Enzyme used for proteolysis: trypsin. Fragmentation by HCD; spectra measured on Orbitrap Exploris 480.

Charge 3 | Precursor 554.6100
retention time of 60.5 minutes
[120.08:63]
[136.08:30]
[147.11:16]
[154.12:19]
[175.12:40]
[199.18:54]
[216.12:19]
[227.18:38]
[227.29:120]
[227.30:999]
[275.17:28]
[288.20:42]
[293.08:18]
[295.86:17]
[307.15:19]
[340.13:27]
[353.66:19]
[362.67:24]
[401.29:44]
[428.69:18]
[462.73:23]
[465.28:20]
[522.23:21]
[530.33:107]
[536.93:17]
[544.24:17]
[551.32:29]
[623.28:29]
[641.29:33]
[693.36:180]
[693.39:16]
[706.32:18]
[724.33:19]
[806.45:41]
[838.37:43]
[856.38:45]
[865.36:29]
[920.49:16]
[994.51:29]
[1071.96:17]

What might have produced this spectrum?
DSHSLTTNIM(+31.99)EILR
How sure: high

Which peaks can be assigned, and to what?
693.36 → y5
530.33 → y4
856.38 → b8
401.29 → y3
838.37 → b8-H2O
288.20 → y2
806.45 → y6
175.12 → y1
641.29 → b6
623.28 → b6-H2O
340.13 → b3
362.67 → b7-H2O^2
522.23 → b5-H2O
724.33 → b7-H2O
428.69 → b8^2
920.49 → y7

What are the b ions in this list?
b3, b6 and b8.

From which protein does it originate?
Fibrinogen alpha chain (FGA, P02671), residues 101 to 114.

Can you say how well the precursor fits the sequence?
Calculated m/z 554.6103 implies an error of -0.5 ppm.

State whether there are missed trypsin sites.
It has none.